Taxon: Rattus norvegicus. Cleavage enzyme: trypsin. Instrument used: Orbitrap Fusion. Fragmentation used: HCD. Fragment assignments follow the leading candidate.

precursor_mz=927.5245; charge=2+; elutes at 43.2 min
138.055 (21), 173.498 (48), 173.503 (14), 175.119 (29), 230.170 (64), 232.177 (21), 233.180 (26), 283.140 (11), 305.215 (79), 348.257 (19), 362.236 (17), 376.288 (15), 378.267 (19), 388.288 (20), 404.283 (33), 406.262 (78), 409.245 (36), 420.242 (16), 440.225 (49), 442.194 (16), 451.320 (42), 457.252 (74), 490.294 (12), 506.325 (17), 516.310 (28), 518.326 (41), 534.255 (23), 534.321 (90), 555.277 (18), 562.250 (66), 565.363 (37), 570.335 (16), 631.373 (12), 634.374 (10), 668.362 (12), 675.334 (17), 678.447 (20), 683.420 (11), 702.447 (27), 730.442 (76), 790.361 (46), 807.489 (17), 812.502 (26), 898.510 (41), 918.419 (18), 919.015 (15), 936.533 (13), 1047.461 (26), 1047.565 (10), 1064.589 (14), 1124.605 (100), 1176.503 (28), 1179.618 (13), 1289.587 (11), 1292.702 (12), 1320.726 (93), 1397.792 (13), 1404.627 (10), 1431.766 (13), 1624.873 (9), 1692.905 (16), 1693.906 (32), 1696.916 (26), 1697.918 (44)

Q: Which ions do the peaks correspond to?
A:
1124.61: y10+
1320.73: y12+
534.32: b2+
305.22: intact tag
406.26: b1+
730.44: b4+
457.25: y4+
440.23: y4-NH3+
898.51: y8+
175.12: y1+
516.31: b2-H2O+
702.45: a4+
378.27: a1+
555.28: int PESQL
506.33: a2+
570.34: y5+
442.19: int PESQ
919.02: p-NH3++
1431.77: y13-NH3+
1397.79: b10+
631.37: b3+
668.36: int PESQLL
283.14: int PGQ
683.42: y6+

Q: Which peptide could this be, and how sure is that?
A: [TMTpro]-TQPVPESQLLPGQR 99%

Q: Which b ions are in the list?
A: b1, b2, b3, b4 and b10.

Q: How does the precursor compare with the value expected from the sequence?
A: Theoretical m/z 927.5239; mass error +0.7 ppm.